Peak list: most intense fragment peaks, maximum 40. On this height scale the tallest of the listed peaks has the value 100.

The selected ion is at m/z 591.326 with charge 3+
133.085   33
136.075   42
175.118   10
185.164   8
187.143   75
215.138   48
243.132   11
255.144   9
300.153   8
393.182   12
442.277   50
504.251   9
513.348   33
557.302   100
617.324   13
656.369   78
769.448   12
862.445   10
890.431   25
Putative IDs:
1) VTM[Oxidation]GVITGDILVDGIPR: 0.99
Elemental formula: C77H134N20O25S | Cleavages seen: 8 of 16 | Protein: Multidrug transporter (PDR5, A6ZNZ7) | Location: 922-938 | Neutral mass: 1770.956 Da
Explained peaks: {"y1": 175.118, "int. IT-CO": 187.143, "int. IT": 215.138, "y2-NH3": 255.144, "y4": 442.277, "b5": 504.251, "y5": 557.302, "b6": 617.324, "y6": 656.369, "y7": 769.448, "b9": 890.431}

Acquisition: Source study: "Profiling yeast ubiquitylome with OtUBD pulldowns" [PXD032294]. Source organism: Saccharomyces cerevisiae. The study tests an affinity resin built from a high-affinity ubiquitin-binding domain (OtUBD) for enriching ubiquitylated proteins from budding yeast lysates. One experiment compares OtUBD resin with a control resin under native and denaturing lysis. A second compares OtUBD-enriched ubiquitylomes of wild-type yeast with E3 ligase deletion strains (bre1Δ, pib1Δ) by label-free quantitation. The sample: material: whole cell lysate, affinity pulldown eluate; medium: YPD; time: mid-exponential phase. Protease: trypsin. MS instrument: Q Exactive.